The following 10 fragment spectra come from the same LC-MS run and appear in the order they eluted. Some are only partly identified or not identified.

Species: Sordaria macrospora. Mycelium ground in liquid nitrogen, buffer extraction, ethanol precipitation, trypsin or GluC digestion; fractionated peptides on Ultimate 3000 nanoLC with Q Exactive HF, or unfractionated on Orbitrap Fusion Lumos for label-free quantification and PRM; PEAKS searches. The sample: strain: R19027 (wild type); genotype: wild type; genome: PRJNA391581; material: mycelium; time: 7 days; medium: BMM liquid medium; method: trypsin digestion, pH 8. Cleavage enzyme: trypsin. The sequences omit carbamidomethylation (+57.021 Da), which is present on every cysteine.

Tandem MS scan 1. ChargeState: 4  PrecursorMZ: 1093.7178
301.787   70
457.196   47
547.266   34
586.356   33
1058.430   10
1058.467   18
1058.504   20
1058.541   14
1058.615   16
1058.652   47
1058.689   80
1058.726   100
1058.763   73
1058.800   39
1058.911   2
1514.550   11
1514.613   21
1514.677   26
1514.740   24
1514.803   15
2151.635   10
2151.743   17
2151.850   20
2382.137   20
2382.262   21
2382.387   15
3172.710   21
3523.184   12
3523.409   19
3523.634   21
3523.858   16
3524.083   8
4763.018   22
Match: none found

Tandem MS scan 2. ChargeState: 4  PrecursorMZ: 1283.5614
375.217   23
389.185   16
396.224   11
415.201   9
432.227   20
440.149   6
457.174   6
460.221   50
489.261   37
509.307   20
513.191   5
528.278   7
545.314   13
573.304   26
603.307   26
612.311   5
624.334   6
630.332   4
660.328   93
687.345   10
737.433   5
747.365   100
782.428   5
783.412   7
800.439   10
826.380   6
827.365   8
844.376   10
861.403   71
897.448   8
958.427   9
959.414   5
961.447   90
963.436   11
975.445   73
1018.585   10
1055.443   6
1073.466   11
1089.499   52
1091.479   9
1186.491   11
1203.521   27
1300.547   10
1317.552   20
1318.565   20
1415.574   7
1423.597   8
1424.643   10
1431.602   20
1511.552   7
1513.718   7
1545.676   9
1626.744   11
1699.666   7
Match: no peptide assigned

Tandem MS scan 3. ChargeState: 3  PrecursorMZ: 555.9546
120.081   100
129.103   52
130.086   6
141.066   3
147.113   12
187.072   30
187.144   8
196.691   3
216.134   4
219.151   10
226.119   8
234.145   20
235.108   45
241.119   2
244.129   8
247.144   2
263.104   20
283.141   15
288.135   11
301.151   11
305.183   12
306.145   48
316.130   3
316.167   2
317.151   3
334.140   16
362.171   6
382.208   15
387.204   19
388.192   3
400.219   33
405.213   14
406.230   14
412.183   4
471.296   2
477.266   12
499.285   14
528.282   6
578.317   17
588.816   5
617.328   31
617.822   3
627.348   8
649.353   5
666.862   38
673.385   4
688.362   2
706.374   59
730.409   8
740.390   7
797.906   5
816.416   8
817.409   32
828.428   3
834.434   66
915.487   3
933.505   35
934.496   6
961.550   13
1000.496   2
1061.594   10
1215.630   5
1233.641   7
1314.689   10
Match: no confident match

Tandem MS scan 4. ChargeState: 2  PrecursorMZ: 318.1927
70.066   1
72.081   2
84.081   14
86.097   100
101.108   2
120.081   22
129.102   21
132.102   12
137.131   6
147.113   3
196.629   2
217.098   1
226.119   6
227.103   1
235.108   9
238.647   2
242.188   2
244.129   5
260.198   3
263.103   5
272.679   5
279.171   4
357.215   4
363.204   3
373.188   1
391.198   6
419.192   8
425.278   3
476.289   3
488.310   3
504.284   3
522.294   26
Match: no peptide assigned

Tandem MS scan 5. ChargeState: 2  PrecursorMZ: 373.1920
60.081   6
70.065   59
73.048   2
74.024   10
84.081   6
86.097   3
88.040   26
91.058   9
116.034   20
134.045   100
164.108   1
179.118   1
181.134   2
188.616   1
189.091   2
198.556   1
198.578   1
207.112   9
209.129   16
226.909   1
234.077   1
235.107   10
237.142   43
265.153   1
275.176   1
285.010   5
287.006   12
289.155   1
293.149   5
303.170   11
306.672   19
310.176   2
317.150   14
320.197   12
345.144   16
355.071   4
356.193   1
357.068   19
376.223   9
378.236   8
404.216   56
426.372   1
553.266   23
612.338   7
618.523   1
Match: unidentified

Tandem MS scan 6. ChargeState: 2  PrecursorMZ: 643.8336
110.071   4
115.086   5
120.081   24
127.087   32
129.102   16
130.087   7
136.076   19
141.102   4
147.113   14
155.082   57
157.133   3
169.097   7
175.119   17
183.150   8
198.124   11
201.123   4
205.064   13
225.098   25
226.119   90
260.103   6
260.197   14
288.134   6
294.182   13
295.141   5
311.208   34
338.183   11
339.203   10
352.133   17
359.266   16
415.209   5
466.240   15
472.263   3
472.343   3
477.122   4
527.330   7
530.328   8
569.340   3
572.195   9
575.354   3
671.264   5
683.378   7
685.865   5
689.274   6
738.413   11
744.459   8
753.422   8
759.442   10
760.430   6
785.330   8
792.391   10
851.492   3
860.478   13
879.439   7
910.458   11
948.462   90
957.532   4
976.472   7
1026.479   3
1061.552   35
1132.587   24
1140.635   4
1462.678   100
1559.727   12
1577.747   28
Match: no reliable match

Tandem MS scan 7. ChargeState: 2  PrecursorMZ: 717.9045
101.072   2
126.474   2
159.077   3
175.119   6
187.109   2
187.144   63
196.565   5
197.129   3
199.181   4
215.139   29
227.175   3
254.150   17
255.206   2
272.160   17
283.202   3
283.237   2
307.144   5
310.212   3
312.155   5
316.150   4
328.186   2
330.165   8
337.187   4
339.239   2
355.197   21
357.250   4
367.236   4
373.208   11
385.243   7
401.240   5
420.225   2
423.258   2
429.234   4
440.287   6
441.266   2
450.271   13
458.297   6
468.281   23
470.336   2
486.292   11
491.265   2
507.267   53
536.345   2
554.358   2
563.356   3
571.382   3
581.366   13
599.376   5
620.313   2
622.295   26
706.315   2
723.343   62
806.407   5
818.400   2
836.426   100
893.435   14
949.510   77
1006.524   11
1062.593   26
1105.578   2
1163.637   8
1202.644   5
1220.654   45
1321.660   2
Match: unidentified
Seems to contain ions of: ITDVLSSVEALCK (2+), giving 215.139 is b2 | 307.144 is y2 | 330.165 is b3 | 420.225 is y3 | 429.234 is b4 | 491.265 is y4 | 806.407 is y7 | 893.435 is y8 | 1006.524 is y9 | 1321.660 is y12

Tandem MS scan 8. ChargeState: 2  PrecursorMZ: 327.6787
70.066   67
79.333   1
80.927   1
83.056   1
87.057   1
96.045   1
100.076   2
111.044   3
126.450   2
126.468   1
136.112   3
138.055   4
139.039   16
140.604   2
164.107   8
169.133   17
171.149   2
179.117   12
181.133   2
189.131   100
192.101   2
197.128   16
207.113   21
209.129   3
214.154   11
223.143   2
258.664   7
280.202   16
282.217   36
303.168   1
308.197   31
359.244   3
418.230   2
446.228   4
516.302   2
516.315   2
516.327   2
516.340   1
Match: not identified

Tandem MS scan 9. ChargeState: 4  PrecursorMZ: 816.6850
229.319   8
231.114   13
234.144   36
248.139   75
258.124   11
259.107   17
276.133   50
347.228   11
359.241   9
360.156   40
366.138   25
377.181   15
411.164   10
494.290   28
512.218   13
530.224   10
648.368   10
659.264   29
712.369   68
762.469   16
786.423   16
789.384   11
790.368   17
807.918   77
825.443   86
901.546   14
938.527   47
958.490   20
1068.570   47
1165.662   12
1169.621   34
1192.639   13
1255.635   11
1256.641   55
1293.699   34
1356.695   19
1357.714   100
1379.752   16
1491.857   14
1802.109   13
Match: unidentified

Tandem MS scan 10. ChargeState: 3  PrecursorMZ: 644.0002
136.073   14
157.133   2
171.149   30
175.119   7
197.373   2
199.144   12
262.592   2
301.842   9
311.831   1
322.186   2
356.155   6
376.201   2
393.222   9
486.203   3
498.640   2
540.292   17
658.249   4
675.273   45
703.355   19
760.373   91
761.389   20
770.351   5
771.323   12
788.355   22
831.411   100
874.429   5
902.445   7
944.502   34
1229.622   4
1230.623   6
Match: none found